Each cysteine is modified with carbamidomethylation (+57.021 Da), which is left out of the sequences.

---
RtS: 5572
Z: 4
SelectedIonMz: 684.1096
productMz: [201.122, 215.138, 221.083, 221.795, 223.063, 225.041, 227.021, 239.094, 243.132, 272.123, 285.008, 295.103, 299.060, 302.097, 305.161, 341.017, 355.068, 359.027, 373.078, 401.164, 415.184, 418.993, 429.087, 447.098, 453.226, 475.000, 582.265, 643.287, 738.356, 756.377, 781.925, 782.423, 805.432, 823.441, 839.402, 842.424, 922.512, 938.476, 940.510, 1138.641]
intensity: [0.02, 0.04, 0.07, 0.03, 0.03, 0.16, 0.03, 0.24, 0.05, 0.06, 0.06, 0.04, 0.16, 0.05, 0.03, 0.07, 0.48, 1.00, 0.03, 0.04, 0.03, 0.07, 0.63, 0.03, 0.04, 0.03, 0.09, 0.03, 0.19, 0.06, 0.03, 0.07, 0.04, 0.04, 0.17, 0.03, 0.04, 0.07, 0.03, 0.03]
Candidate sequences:
  VGDEIEIVGLRPTQSTVVTGVEMFR isolated at M+1: probable
Modified residues: none
Explained intensity: 17%
Cleavages seen: 9 of 24
Neutral mass: 2732.409 Da (M+1 peak)
Order taken from the database: V1-D3, I5-E6, V8-V17, G20-V21, M23-R25
Peak labels: 738.356 (y6), 839.402 (y7), 582.265 (y4), 938.476 (y8), 272.123 (b3), 756.377 (b7), 401.164 (b4), 453.226 (y3), 643.287 (b6), 305.161 (y2-NH3)

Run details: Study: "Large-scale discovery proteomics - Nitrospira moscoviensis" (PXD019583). The origin of the sample is Nitrospira moscoviensis. Experimental condition: run type: fraction series; strain: M-1; genome: NZ_CP011801.1; material: cells; medium: NOB mineral salts medium with nitrite; setting: membrane bioreactor, steady state; extract: soluble protein fraction, high pH reversed-phase fractionated; fraction: high pH fraction 7. Enzyme used for proteolysis: trypsin. These spectra were measured on Q Exactive.